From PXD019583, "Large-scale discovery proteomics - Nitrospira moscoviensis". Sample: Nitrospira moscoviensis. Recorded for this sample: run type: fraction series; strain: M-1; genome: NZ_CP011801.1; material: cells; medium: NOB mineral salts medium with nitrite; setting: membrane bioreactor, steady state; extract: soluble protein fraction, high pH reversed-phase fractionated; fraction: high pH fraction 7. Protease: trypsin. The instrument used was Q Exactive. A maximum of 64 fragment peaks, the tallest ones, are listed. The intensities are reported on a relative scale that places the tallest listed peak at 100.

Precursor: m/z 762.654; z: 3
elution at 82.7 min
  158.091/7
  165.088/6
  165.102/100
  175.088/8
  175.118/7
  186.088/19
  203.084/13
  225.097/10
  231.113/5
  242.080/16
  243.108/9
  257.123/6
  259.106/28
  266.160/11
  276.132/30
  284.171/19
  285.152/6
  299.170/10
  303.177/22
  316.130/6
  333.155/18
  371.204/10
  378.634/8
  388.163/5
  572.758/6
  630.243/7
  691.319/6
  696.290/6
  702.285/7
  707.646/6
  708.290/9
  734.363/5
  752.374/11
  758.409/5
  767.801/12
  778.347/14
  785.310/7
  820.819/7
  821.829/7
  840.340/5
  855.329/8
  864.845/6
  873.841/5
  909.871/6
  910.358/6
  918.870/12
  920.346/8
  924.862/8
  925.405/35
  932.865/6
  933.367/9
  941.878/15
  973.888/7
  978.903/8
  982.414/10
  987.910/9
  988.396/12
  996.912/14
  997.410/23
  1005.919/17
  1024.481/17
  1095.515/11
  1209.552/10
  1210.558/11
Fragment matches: 284.171 is y(2); 371.204 is y(3); 752.374 is y(6); 941.878 is y(16)²⁺; 1005.919 is y(18)²⁺; 276.132 is b(2); 333.155 is b(3); 855.329 is b(8); 266.160 is y(2)-H2O; 734.363 is y(6)-H2O; 1209.552 is y(10)-H2O; 840.340 is y(14)-H2O²⁺; 933.367 is y(16)-NH3²⁺; 996.912 is y(18)-H2O²⁺; 997.410 is y(18)-NH3²⁺; 259.106 is b(2)-NH3; 316.130 is b(3)-NH3; 243.108 is GAN internal; 257.123 is QGA internal; 1210.558 is y(10)-H2O 13C
Suggested sequence: FQGANAEVFGISC[+57.0215]DSFFSHK and a calcium ion in place of two protons (+37.947 Da), position not fixed by the fragments - tentative, 40%; else none of these - tentative, 60%
Observed mass: 2284.940 Da